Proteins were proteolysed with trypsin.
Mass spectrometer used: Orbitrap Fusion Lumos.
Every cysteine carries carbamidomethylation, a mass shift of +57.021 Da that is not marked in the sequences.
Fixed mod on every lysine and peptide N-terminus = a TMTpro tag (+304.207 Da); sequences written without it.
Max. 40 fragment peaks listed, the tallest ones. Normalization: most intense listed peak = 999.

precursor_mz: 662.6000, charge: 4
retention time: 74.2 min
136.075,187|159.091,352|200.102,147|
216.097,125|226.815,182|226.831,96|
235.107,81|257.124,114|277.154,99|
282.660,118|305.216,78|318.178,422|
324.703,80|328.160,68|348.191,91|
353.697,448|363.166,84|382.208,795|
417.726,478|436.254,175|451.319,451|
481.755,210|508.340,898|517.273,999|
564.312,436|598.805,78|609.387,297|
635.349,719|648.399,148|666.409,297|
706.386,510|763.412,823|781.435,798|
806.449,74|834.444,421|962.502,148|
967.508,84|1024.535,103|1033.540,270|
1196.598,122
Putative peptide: MQAAGAQAYLVNTGWN[Deamidated]GTGK (prob. 99%)
Modified residues: deamidation on N16
Formula: C104[13C]14H185N27[15N]4O35S
Calculated monoisotopic mass: 2646.3721 Da
Precursor mass error: -0.5 ppm
Share of listed intensity explained: 68%
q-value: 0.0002
Stretches of unproven order: L10-T13
Explained peaks: {"imm Y": 136.075, "imm W": 159.091, "internal QA": 200.102, "internal NT": 216.097, "internal AY": 235.107, "internal GAQ": 257.124, "internal YL": 277.154, "cleaved tag": 305.216, "y4-H2O 2+": 324.703, "internal QAAG": 328.160, "internal AYL": 348.191, "internal QAY": 363.166, "b1": 436.254, "y1": 451.319, "y2": 508.340, "b2": 564.312, "y3": 609.387, "b3": 635.349, "y4-H2O": 648.399, "y4": 666.409, "b4": 706.386, "b5": 763.412, "y5": 781.435, "a6": 806.449, "b6": 834.444, "b7": 962.502, "y6": 967.508, "y7": 1024.535, "b8": 1033.540, "b9": 1196.598}